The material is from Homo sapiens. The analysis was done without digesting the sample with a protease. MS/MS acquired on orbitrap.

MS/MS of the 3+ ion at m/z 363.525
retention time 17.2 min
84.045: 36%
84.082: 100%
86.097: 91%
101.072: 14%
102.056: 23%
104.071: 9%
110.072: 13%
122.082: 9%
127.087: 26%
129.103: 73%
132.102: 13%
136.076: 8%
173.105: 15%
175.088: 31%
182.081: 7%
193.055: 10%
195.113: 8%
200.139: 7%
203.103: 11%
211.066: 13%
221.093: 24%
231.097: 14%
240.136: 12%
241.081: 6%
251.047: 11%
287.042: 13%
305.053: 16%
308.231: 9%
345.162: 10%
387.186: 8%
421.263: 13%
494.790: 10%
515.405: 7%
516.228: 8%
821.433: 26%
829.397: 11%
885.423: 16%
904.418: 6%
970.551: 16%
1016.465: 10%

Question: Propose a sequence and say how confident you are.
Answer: {"KEEENAKQI": "firm"}

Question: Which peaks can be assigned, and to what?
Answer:
- imm E-H2O, 84.05
- imm K-NH3, 84.08
- imm L/I, 86.10
- imm Q, 101.07
- imm E, 102.06
- y1, 132.10
- b2-H2O, 240.14
- b3, 387.19
- b4, 516.23
- b7, 829.40

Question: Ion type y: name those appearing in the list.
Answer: y1.

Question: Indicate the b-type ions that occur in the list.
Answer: b3, b4 and b7.

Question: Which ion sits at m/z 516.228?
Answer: m/z 516.228, ion b4, the first 4 residues (KEEE), charge 1+.